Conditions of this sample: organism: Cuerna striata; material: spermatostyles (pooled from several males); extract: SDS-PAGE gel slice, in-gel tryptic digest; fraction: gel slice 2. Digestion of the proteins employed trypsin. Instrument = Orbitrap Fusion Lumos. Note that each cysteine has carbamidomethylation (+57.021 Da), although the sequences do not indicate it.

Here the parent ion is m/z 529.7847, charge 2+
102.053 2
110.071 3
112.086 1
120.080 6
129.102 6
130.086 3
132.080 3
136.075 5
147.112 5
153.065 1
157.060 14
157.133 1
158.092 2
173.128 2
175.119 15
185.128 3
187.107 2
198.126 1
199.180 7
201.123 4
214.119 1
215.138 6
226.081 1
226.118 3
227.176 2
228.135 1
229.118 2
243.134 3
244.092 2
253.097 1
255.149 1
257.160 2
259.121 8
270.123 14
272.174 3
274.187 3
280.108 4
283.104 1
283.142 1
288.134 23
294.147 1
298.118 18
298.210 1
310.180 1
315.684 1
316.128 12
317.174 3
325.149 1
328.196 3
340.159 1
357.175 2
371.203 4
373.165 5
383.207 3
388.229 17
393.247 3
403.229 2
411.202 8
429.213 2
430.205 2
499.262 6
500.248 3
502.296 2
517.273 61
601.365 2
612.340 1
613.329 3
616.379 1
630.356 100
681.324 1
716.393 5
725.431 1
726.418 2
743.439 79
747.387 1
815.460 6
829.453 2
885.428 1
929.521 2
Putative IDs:
1) EWLLENVR - 99%
Mods: none
Elemental formula: C48H75N13O14
Calculated monoisotopic mass: 1057.5556 Da
Error: -0.8 ppm
Cleavages seen: 7 of 7
Source protein: Cyclic nucleotide-binding domain-containing protein (g.38966, A0A1B6FI62)
Order taken from the database: none
Identified fragments: 102.053 [a1+], 112.086 [imm. R-NH3], 158.092 [y1-NH3+], 175.119 [y1+], 199.180 [int. LL-CO], 214.119 [int. NV], 215.138 [int. LE-CO], 226.081 [int. EN-H2O], 227.176 [int. LL], 243.134 [int. LE], 244.092 [int. EN], 257.160 [y2-NH3+], 274.187 [y2+], 288.134 [a2+], 298.118 [b2-H2O+], 315.684 [y5++], 316.128 [b2+], 357.175 [int. LEN], 371.203 [y3-NH3+], 388.229 [y3+], 411.202 [b3-H2O+], 429.213 [b3+], 499.262 [y4-H2O+], 500.248 [y4-NH3+], 517.273 [y4+], 612.340 [y5-H2O+], 613.329 [y5-NH3+], 630.356 [y5+], 725.431 [y6-H2O+], 726.418 [y6-NH3+], 743.439 [y6+], 929.521 [y7+]